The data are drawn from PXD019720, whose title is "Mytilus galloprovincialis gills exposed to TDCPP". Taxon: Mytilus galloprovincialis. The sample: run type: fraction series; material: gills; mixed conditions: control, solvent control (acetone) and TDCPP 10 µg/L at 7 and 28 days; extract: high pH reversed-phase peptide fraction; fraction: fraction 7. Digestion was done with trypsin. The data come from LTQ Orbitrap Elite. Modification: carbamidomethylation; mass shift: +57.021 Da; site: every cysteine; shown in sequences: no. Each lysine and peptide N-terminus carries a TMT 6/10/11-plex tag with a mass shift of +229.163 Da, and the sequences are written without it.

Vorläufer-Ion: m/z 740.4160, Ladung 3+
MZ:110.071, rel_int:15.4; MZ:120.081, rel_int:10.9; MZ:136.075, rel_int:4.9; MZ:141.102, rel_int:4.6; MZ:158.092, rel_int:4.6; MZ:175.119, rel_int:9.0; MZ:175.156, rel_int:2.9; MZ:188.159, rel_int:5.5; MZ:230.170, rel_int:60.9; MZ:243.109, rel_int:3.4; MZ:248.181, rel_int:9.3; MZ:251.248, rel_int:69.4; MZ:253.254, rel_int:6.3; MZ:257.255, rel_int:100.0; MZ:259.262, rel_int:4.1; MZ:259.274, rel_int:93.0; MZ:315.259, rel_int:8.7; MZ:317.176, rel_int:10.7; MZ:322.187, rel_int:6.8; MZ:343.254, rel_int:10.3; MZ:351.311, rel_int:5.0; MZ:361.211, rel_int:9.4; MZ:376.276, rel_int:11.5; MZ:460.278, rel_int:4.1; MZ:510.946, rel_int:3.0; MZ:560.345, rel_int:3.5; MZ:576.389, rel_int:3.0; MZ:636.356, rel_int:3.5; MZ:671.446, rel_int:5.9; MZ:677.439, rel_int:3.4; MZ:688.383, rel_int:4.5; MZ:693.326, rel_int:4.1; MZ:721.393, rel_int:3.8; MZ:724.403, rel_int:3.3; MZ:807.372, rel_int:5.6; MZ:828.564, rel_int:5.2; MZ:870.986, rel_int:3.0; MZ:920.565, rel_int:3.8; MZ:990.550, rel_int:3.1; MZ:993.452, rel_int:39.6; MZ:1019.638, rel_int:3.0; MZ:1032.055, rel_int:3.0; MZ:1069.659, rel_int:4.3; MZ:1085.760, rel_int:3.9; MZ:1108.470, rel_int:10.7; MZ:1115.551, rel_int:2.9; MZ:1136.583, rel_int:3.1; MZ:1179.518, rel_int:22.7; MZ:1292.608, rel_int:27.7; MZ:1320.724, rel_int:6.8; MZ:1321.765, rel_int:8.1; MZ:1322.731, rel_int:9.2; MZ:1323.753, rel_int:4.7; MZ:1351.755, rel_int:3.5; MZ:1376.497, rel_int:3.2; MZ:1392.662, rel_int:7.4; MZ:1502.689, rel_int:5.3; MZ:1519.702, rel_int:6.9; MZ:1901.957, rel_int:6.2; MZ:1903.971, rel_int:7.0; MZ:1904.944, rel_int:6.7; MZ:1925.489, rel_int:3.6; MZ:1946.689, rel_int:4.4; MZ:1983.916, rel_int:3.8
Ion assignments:
m/z 120.081: imm(F)
m/z 158.092: y1-17
m/z 175.119: y1
m/z 230.170: intact tag
m/z 315.259: a1
m/z 322.187: y2
m/z 343.254: b1
m/z 693.326: y5
m/z 807.372: y6
m/z 828.564: b3
m/z 993.452: y7
m/z 1108.470: y8
m/z 1179.518: y9
m/z 1292.608: y10
m/z 1502.689: y12-17
First choice: LKQVIADWNNQEFR 99%
Formula: C95[13C]8H161N25[15N]2O27; Monoisotopic mass: 2218.2264 Da; Explained intensity: 31%; Backbone bonds with an ion: 10 of 13; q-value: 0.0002; Neutral mass: 2218.226 Da